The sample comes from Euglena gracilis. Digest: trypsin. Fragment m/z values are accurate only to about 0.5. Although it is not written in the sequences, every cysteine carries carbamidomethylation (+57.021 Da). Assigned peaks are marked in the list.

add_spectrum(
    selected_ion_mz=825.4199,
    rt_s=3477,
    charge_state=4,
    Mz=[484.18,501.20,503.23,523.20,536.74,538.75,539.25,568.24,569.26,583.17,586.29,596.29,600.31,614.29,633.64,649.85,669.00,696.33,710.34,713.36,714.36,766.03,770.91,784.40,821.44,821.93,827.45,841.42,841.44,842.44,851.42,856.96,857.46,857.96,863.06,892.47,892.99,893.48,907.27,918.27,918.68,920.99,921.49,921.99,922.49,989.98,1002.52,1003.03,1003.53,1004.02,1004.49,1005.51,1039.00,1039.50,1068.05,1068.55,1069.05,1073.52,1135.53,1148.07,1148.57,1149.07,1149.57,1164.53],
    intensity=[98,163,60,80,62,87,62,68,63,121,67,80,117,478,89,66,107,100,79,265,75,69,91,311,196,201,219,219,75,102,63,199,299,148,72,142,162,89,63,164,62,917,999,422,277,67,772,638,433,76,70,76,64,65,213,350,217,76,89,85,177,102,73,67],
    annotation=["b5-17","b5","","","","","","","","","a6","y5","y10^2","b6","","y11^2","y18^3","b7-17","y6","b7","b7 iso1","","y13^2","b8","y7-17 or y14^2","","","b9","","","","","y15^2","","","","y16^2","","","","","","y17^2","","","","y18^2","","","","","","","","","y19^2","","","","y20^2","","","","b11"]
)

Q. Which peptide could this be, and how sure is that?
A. TGNDLIVAGYCMYGAATELVITFKNQGVHR [0.98]

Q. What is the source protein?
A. Fructose-1,6-bisphosphatase, cytosolic (EgFBPaseIII, A0A0U4MTX7), residues 294 to 323; the same sequence is also encoded elsewhere (other genes: 1).

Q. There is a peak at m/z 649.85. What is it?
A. Ion y11^2 is the peak at m/z 649.85: the last 11 residues (VITFKNQGVHR), charge 2+.

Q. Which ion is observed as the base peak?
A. It is y17^2 at m/z 921.49: the last 17 residues (GAATELVITFKNQGVHR), charge 2+.